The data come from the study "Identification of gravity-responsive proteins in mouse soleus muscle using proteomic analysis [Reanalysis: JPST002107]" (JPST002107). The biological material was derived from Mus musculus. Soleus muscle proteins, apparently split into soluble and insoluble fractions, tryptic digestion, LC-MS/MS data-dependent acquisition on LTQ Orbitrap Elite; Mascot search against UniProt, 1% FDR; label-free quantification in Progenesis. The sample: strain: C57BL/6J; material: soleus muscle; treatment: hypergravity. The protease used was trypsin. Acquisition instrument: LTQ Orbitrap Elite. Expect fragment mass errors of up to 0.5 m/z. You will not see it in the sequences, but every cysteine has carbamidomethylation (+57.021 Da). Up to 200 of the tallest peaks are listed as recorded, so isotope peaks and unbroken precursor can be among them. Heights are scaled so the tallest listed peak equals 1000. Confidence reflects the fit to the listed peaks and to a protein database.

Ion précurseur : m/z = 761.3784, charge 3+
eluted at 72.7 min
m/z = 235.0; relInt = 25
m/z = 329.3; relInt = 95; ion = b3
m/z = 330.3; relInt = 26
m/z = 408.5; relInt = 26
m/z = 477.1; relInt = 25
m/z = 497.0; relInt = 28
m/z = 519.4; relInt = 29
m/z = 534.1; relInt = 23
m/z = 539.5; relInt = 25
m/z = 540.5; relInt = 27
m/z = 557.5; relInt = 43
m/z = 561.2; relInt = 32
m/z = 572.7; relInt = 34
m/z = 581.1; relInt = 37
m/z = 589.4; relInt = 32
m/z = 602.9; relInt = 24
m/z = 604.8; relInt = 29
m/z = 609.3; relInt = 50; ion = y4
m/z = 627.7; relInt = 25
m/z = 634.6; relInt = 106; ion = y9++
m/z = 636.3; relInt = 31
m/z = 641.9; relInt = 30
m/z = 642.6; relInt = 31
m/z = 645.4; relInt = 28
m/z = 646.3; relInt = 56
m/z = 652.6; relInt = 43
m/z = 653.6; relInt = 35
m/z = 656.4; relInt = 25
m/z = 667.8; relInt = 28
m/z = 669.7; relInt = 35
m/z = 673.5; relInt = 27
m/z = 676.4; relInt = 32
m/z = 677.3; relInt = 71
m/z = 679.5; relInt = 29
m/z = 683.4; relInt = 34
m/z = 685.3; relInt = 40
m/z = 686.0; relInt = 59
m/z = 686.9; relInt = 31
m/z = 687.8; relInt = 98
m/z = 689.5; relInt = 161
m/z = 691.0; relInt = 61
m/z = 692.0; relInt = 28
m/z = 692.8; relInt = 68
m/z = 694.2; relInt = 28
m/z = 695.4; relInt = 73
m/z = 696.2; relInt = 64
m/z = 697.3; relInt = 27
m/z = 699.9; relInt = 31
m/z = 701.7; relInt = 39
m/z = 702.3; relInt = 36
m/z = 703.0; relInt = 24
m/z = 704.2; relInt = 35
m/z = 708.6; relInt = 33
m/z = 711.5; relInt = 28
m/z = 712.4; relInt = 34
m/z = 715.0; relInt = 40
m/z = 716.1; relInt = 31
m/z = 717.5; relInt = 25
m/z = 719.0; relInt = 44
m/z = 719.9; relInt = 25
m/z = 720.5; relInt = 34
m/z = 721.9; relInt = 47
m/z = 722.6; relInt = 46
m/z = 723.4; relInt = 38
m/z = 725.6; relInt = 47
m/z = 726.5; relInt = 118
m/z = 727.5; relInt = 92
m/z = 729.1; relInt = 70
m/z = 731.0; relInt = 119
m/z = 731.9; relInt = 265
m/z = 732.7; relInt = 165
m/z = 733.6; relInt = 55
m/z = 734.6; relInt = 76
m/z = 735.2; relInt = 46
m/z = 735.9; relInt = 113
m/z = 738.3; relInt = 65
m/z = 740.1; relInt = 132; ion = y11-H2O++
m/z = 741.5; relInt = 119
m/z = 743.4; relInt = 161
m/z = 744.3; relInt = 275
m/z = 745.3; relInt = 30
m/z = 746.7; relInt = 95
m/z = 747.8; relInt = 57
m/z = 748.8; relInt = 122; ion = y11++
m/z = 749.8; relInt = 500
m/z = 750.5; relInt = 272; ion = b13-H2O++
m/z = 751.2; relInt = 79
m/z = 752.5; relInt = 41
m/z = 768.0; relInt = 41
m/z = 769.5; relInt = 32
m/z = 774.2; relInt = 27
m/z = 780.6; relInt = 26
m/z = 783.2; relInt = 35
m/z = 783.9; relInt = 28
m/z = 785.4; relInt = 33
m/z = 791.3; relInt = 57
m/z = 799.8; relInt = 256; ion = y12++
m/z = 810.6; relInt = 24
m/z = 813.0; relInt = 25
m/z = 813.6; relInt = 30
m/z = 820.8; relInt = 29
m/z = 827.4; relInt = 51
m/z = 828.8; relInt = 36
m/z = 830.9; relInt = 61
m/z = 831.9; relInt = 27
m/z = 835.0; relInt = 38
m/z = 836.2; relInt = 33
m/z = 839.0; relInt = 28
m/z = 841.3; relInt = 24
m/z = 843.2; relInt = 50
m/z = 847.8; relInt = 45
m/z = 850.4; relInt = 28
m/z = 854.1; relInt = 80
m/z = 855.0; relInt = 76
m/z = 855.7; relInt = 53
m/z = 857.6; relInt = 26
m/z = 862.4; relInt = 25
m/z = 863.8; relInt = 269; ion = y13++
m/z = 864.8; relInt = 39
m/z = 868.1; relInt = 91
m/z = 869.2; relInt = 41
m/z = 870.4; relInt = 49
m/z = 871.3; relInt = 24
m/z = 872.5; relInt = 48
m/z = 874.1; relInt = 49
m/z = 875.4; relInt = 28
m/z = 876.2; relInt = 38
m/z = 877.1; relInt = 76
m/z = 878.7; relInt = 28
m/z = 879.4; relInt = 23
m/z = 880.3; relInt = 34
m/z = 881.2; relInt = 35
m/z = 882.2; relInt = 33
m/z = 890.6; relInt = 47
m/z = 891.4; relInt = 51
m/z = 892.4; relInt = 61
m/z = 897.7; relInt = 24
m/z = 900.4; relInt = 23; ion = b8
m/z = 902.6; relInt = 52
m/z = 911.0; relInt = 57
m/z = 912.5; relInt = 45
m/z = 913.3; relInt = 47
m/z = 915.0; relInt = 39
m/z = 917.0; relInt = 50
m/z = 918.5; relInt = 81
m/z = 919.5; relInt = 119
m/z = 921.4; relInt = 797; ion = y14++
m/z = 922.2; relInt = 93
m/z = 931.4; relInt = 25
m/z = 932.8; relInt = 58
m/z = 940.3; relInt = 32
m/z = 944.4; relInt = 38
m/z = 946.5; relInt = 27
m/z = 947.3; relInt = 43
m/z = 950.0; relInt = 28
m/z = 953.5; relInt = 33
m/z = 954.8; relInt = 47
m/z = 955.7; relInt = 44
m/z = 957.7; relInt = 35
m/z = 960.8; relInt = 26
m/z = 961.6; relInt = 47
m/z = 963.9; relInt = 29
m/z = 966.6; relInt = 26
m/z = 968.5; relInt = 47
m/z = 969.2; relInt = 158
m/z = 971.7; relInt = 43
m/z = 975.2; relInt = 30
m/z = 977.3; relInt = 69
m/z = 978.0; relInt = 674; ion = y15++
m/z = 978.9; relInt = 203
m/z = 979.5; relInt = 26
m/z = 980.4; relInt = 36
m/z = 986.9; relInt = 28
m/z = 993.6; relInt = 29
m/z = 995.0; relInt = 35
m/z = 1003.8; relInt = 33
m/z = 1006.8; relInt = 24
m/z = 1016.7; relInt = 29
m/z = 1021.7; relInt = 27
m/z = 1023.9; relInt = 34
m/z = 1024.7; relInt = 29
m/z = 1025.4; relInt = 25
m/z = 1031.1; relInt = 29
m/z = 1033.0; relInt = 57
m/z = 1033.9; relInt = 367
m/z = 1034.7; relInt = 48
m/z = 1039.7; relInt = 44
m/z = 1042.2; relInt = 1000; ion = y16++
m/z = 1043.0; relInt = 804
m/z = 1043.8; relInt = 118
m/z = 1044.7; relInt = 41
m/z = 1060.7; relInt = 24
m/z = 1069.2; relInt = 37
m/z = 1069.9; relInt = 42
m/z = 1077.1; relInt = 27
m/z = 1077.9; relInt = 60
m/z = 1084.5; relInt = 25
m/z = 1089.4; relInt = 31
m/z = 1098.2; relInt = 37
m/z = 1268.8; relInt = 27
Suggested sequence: AQEIDQTNDFKNLREFWK (confidence 0.98)
Mods: none | Formula: C102H152N28O32 | Precursor error: +0.3 ppm | Intensity explained: 26% | Cleavages seen: 9 of 17 | Protein match: Isovaleryl-CoA dehydrogenase, mitochondrial (Ivd, Q9JHI5) | Measured neutral mass: 2281.113 Da